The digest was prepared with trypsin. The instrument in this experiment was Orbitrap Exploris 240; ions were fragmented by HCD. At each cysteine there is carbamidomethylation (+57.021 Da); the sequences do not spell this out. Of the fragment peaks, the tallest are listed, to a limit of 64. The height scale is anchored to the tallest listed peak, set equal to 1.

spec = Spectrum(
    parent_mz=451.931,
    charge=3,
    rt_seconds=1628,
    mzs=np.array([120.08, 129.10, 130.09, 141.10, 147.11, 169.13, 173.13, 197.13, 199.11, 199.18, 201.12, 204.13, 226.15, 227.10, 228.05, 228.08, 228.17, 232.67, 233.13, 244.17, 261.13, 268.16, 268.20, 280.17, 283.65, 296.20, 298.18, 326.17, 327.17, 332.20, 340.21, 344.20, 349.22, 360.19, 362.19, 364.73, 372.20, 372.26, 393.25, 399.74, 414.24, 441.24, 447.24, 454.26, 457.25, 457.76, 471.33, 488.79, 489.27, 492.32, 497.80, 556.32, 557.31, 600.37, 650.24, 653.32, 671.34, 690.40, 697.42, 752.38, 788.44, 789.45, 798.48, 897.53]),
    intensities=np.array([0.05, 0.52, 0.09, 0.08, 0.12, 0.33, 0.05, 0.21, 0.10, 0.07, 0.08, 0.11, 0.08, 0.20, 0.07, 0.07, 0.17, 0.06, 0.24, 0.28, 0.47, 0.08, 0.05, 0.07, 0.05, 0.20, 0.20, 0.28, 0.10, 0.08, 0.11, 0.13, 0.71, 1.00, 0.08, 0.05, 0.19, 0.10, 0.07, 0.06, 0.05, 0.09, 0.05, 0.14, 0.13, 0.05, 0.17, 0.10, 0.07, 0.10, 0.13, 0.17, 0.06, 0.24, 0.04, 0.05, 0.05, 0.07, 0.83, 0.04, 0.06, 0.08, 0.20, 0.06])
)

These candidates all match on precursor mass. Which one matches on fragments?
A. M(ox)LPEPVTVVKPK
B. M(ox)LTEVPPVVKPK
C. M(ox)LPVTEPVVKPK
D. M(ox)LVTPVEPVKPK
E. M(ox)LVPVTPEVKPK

E fits best. Number of matched b and y ions: 5 for A, 5 for B, 7 for C, 9 for D and 15 for E.

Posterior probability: 0.99
Annotation: 147.11: y_1; 244.17: y_2; 372.26: y_3; 471.33: y_4; 600.37: y_5; 697.42: y_6; 349.22: y_6(2+); 798.48: y_7; 399.74: y_7(2+); 897.53: y_8; 497.80: y_9(2+); 261.13: b_2; 360.19: b_3; 457.25: b_4; 556.32: b_5; 129.10: y_1-18; 130.09: y_1-17; 226.15: y_2-18; 340.21: y_6-18(2+); 488.79: y_9-18(2+); 197.13: b_2-64; 296.20: b_3-64; 393.25: b_4-64; 492.32: b_5-64; 233.13: a_2; 332.20: a_3; 173.13: int. VT-28; 199.11: int. TP; 201.12: int. VT; 227.10: int. PE; 228.17: int. VK; 280.17: int. PVT-18; 298.18: int. PVT; 326.17: int. PEV; 454.26: int. PEVK